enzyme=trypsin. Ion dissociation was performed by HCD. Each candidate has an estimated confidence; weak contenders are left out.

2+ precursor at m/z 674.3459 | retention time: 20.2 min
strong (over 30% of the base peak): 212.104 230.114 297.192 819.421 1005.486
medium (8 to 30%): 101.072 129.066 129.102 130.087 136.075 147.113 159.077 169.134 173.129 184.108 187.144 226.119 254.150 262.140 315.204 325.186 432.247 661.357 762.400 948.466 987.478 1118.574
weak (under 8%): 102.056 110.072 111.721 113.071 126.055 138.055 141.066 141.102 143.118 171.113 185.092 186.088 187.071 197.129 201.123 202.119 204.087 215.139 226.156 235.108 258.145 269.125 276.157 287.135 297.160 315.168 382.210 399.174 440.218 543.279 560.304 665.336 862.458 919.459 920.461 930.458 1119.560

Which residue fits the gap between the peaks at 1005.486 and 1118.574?
With a residue mass of 113.084, leucine or isoleucine (L/I) matches the gap of 113.088.

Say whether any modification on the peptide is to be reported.
No, there is none to report.

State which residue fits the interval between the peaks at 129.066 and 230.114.
The gap amounts to 101.048; the matching residue is threonine (T) at residue mass 101.048.

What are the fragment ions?
y1+ (147.113) | y2+ (262.140) | y4+ (432.247) | y5+ (560.304) | y6+ (661.357) | y7+ (762.400) | y8+ (819.421) | y9+ (948.466) | y10+ (1005.486) | y11+ (1118.574) | b2+ (129.066) | b3+ (230.114) | y1-H2O+ (129.102) | y1-NH3+ (130.087) | y5-NH3+ (543.279) | y9-H2O+ (930.458) | y10-H2O+ (987.478) | b3-H2O+ (212.104) | b4-H2O+ (325.186) | b5-H2O+ (382.210) | a2+ (101.072) | a3+ (202.119) | p-H2O++ (665.336) | int. GT-H2O (141.066) | int. IG-CO (143.118) | int. GT (159.077) | int. IG (171.113) | int. QG (186.088) | int. GE (187.071) | int. TI-CO (187.144) | int. TI-H2O (197.129) | int. TI (215.139) | int. TQG-H2O (269.125) | int. TQG (287.135) | imm(E) (102.056)

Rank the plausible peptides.
AGTIGEGTTQGLDK
Reliability: very high

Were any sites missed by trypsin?
The peptide contains none.

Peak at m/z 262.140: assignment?
m/z 262.140 represents y2+, namely the last 2 residues (DK), charge 1+.